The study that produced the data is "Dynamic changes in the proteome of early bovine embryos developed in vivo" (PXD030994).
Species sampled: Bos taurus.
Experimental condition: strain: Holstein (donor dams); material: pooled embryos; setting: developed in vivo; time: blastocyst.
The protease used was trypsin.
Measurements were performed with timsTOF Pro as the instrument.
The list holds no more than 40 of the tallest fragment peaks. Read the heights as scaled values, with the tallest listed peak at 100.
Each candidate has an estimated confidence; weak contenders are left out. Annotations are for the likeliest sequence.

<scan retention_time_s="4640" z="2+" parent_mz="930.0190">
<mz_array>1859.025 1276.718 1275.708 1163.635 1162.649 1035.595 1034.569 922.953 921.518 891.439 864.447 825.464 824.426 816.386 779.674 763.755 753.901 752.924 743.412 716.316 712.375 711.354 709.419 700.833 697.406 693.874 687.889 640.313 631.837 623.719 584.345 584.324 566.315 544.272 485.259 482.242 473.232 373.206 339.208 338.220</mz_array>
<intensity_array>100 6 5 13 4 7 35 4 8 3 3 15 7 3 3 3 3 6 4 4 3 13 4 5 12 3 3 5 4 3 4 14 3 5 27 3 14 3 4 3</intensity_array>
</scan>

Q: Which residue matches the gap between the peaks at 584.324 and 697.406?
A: Delta = 113.082; match: leucine or isoleucine (L/I) (residue mass 113.084).

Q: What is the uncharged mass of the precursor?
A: That works out to 1858.023 Da: (m/z − 1.00728) × 2.

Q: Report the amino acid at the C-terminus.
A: Arginine, R.

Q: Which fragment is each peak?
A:
640.313 → y5
711.354 → y6
824.426 → y7
1034.569 → y9
1162.649 → y10
1275.708 → y11
687.889 → y12(2+)
485.259 → b4
584.324 → b5
697.406 → b6
825.464 → b7
1035.595 → b9
743.412 → b13(2+)
566.315 → b5-H2O
921.518 → p-NH3(2+)
1859.025 → p
1276.718 → y11 M+1

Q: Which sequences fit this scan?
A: ELIEVLQPLIAEHQAR [very high, 99%]

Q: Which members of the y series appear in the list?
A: y5, y6, y7, y9, y10, y11 and y12.